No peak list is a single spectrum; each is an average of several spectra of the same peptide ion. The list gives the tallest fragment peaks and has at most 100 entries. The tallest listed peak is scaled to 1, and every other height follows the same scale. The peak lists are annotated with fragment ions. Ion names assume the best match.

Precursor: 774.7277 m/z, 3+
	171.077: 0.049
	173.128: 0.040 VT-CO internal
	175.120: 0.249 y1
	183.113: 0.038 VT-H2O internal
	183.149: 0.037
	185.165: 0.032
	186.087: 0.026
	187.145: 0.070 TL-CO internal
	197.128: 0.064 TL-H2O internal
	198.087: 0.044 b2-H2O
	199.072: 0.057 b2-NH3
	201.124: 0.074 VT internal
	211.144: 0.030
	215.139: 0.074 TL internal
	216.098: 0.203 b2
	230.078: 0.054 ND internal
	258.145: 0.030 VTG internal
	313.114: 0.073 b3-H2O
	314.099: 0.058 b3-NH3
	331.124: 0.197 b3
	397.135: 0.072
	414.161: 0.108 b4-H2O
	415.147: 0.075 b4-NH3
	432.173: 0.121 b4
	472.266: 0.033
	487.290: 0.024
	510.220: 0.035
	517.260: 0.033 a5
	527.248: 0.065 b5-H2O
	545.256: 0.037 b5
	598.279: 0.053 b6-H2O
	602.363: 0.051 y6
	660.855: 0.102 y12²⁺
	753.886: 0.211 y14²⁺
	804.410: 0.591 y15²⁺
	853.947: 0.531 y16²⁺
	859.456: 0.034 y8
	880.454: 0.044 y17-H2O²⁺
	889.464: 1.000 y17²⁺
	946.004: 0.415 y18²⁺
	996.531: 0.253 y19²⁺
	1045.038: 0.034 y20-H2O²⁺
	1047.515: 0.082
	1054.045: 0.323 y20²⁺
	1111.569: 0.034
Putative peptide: TNDTLAVTGEAFSRQESGVALR 0.99
Formula: C97H160N30O36
Backbone bonds with an ion: 11 of 21
Protein: L-cystine-binding protein TcyJ (tcyJ, P0AEM9)

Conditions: Biological source: Escherichia coli. Which fragmentation method? HCD.